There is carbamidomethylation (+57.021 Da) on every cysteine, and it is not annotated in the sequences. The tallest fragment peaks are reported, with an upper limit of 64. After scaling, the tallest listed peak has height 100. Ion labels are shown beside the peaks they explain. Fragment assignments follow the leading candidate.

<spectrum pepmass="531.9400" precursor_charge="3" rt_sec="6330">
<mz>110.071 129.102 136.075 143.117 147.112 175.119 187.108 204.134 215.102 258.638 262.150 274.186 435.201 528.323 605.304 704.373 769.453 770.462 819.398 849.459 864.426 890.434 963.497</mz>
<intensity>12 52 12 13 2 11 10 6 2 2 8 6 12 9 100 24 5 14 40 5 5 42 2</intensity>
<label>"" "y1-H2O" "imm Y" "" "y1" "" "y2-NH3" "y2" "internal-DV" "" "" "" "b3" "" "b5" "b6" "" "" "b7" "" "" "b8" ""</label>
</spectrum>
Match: YRDVAVDAVGLCAGK
Match probability: 99%
PTMs: only the fixed ones | Molecular formula: C68H112N20O22S | Mass error: +0.1 ppm | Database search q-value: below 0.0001 | Species: Pseudomonas putida | Observed mass: 1592.798 Da

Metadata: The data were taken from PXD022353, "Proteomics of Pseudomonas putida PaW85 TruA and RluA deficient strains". Sample from Pseudomonas putida KT2440. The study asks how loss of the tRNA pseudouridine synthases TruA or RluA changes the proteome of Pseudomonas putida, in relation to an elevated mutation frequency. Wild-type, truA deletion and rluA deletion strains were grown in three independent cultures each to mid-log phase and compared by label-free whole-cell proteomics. Protease for the digest: trypsin. The measurements were made on LTQ Orbitrap XL.